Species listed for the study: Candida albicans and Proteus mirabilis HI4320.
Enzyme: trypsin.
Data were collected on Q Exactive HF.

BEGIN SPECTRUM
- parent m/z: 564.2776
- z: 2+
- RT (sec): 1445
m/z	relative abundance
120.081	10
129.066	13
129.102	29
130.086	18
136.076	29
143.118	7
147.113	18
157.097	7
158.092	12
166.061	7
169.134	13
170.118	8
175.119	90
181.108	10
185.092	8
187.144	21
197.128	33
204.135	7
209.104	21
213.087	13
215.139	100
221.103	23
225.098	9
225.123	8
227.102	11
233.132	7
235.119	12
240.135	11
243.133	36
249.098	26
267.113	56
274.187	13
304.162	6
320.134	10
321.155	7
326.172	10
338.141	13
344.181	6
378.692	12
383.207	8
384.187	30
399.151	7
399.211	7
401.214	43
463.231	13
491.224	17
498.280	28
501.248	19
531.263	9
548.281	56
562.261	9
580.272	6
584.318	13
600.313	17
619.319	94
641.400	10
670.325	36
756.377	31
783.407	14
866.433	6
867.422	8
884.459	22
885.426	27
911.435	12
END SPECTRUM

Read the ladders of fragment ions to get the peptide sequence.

The precursor, m/z 564.2776 with charge state 2+, has neutral mass 1126.541 Da.

The y ions, taken from the C-terminus, build up from water plus a proton (19.018):
y1 175.119: +156.101 = R
y2 304.162: +129.043 = E
y3 401.214: +97.052 = P
y4 548.281: +147.067 = F
y5 619.319: +71.038 = A
y6 756.377: +137.058 = H
y7 885.426: +129.049 = E
From the last y ion to the intact peptide (MH+): 242.12 = possibly E + L/I, or K + N

Series: b; read from: N-terminus; start: a proton (1.007):
b2 243.133: +242.126 = possibly E + L/I, or K + N
b 580.272: +337.139 = a gap that this step does not resolve

Result: [gap 242.126]EHAFPER, incomplete where a mass is shown.

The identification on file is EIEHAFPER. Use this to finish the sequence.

242.126 Da is EI, whose residues add up to 242.127.
Total: 1126.541 Da calculated, 1126.541 Da from the precursor.

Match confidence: confident
Marked peaks:
| m/z | ion |
|---|---|
| 120.081 | imm F |
| 158.092 | y1-NH3 |
| 175.119 | y1 |
| 181.108 | internal HA-CO |
| 209.104 | internal HA |
| 215.139 | a2 |
| 225.123 | b2-H2O |
| 227.102 | internal PE |
| 243.133 | b2 |
| 304.162 | y2 |
| 344.181 | a3 |
| 378.692 | y6++ |
| 383.207 | y3-H2O |
| 384.187 | y3-NH3 |
| 401.214 | y3 |
| 491.224 | b4-H2O |
| 548.281 | y4 |
| 562.261 | b5-H2O |
| 580.272 | b5 |
| 619.319 | y5 |
| 756.377 | y6 |
| 885.426 | y7 |
Apparently also in the isolation window: IETIGDVSHR/2 at m/z 563.80, with y3 399.211, y4 498.280, y6 670.325, y7 783.407, y8 884.459